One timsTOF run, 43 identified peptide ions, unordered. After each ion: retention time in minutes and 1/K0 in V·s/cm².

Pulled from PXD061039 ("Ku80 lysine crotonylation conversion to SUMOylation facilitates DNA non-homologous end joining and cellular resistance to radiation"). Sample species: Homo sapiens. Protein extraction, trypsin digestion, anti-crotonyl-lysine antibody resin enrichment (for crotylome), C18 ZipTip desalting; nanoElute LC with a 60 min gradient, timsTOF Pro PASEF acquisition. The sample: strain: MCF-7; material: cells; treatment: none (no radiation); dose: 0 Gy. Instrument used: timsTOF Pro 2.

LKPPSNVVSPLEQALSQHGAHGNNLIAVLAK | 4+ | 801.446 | 64.3 min | 1.043
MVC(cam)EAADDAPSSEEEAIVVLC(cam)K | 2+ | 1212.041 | 51.4 min | 1.288
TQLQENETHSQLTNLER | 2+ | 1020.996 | 18.1 min | 1.194
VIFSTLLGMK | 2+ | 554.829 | 62.7 min | 0.878
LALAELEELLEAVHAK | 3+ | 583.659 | 81.3 min | 0.896
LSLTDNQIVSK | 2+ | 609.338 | 29.7 min | 0.933
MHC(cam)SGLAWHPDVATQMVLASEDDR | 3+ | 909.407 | 50.6 min | 1.002
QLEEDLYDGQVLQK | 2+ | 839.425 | 40.1 min | 1.088
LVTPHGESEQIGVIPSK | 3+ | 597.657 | 26.7 min | 0.881
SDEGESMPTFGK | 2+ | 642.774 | 21.3 min | 0.924
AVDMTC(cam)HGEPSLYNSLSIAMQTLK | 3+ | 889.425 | 76.1 min | 1.001
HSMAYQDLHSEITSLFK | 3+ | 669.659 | 55.2 min | 0.935
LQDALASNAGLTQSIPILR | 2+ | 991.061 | 67.2 min | 1.197
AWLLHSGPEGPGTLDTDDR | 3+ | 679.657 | 39.5 min | 0.863
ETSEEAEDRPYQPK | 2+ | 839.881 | 6.2 min | 1.089
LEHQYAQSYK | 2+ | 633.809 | 5.3 min | 0.959
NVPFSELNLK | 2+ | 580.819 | 43.5 min | 0.883
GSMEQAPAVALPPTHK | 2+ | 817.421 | 23.4 min | 1.108
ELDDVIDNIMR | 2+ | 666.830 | 65.1 min | 0.951
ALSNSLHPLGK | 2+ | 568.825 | 13.3 min | 0.941
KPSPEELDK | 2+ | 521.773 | 1.1 min | 0.835
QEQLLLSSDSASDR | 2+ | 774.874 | 23.9 min | 1.047
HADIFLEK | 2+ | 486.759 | 14.4 min | 0.857
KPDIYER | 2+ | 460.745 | 0.2 min | 0.824
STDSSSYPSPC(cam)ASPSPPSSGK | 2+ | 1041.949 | 15.2 min | 1.144
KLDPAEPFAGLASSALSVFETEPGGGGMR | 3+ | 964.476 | 83.2 min | 1.045
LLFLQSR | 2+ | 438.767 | 47.6 min | 0.819
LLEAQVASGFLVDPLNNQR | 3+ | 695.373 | 73.1 min | 0.983
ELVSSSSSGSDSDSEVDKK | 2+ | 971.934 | 6.6 min | 1.197
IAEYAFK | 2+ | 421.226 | 16.5 min | 0.761
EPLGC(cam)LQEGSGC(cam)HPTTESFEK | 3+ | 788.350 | 27.0 min | 0.975
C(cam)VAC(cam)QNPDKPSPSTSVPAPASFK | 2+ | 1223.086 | 24.6 min | 1.273
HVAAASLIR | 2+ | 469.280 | 9.0 min | 0.831
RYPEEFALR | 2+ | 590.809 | 21.8 min | 0.933
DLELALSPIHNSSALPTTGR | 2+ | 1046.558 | 54.4 min | 1.233
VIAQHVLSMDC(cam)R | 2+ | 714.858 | 20.8 min | 1.030
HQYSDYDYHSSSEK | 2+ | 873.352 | 5.6 min | 1.078
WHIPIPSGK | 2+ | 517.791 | 31.4 min | 0.829
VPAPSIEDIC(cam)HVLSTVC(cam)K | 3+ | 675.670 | 69.2 min | 0.853
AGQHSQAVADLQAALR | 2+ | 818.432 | 27.8 min | 1.072
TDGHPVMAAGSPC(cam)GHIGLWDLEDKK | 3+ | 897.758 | 38.5 min | 1.007
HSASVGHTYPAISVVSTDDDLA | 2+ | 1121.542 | 42.0 min | 1.257
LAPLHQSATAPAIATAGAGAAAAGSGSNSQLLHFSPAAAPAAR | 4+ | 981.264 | 51.3 min | 1.258